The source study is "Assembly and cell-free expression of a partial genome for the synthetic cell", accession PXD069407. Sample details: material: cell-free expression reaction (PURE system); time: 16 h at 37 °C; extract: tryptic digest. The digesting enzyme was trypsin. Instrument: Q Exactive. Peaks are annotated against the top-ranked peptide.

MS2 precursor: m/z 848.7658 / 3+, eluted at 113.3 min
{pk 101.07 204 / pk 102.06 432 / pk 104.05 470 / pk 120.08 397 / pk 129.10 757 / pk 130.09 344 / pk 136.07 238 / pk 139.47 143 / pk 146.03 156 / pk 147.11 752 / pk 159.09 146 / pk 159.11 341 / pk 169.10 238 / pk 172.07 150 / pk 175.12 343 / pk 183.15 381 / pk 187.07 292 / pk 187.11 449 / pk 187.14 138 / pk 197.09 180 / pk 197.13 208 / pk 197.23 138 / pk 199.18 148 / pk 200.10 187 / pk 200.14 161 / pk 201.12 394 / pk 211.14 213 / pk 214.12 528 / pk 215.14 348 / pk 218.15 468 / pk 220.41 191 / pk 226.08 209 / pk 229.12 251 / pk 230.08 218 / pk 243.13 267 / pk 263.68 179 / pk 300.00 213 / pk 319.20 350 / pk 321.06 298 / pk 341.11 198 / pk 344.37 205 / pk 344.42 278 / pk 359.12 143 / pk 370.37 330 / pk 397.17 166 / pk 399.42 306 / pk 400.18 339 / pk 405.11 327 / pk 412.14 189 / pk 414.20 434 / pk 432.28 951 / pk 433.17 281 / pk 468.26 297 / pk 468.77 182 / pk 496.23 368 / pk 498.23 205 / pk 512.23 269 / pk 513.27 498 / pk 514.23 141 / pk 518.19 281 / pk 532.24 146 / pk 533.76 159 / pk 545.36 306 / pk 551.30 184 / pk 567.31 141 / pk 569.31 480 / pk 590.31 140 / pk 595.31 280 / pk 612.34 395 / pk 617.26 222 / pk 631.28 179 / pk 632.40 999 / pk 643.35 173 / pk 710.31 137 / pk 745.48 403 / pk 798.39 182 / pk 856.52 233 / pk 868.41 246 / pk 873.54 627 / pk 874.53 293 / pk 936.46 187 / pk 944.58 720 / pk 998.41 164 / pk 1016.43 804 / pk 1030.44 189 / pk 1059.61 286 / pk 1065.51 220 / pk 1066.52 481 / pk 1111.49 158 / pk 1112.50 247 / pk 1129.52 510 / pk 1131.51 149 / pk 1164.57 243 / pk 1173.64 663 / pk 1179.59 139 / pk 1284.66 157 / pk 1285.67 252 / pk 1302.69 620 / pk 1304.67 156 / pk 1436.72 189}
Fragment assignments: y1 = 147.11, y2 = 218.15, y3 = 319.20, y4 = 432.28, y5 = 545.36, y6 = 632.40, y7 = 745.48, y8 = 873.54, y9 = 944.58, y11 = 1173.64, y12 = 1302.69, b2 = 214.12, b4 = 400.18, b5 = 513.27, b8 = 798.39, b10 = 1016.43, b11 = 1129.52, y1-H2O = 129.10, y1-NH3 = 130.09, y2-H2O = 200.14, y2-NH3 = 201.12, y8-NH3 = 856.52, y12-H2O = 1284.66, y12-NH3 = 1285.67, b2-NH3 = 197.09, b5-NH3 = 496.23, b6-NH3 = 595.31, b10-H2O = 998.41, internal NG = 172.07, internal GE = 187.07, internal IT-CO = 187.14, internal IT-H2O = 197.13, internal AQ = 200.10, internal IT = 215.14, internal DL = 229.12, internal ND = 230.08, internal EL = 243.13, internal END-H2O = 341.11, internal END = 359.12, internal DACD = 405.11, internal NGEL = 414.20, Q immonium = 101.07, E immonium = 102.06
Candidates, best first:
1. VNGELVDACDLIENDAQLSIITAK (99%)
Mods: none | Calculated mass: 2543.2789 Da | Precursor error: -1.3 ppm | Intensity explained: 55% | Bonds covered: 17 of 23 | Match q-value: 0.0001 | Source protein: Threonine--tRNA ligase (thrS, Q8XE27) | Neutral mass: 2543.276 Da